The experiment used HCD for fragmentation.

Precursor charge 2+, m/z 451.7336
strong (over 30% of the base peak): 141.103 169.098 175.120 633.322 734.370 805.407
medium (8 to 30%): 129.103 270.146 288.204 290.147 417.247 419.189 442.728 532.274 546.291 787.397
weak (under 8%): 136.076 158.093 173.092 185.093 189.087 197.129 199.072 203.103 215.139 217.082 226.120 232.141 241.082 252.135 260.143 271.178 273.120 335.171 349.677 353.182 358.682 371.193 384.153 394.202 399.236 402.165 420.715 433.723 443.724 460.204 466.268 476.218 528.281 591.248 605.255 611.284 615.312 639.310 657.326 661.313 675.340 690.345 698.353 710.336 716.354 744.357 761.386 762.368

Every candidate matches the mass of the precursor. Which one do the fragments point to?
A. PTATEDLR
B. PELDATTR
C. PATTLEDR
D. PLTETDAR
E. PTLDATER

C: PATTLEDR.

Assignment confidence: 99%
Interpreted peaks:
175.120 y1 +R
290.147 y2 +D
419.189 y3 +E
532.274 y4 +L
633.322 y5 +T
734.370 y6 +T
805.407 y7 +A
169.098 b2 +PA
270.146 b3 +T
371.193 b4 +T
158.093 y1-NH3
273.120 y2-NH3
402.165 y3-NH3
615.312 y5-H2O
716.354 y6-H2O
358.682 y6-H2O++
787.397 y7-H2O
394.202 y7-H2O++
252.135 b3-H2O
353.182 b4-H2O
466.268 b5-H2O
710.336 b7-H2O
141.103 a2
442.728 precursor-H2O++
173.092 int AT
185.093 int TT-H2O
197.129 int TL-H2O
203.103 int TT
215.139 int TL